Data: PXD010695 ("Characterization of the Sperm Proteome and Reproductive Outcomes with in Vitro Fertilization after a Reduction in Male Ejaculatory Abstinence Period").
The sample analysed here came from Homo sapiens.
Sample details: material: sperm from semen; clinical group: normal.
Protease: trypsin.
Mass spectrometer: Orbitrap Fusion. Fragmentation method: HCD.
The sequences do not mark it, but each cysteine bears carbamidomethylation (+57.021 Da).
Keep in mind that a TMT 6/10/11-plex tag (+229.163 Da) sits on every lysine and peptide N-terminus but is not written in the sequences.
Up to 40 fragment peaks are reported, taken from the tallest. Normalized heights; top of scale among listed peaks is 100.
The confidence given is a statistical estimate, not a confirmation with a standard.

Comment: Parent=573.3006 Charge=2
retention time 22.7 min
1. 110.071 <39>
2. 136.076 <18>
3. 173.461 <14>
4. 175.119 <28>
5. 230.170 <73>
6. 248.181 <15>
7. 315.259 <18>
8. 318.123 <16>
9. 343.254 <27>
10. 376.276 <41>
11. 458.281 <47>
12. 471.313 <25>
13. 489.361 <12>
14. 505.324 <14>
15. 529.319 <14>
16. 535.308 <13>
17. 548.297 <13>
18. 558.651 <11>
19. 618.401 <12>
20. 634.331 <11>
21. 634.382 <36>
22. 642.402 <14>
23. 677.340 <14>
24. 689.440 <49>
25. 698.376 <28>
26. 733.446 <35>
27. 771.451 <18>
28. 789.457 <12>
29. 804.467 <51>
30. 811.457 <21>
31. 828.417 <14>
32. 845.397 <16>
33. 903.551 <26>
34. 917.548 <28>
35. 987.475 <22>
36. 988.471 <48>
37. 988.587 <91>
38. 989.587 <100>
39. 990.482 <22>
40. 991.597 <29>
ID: AFSYICR
Match confidence: 90%
Not ruled out: -
Modifications: only the fixed ones
Theoretical neutral mass: 1144.5902 Da
Intensity explained: 19%
Order taken from the database: F2-S3
Fragment ions:
imm Y: 136.076
y1: 175.119
intact tag: 230.170
y2-NH3: 318.123
b3: 535.308
b4: 698.376
b5: 811.457
y6: 845.397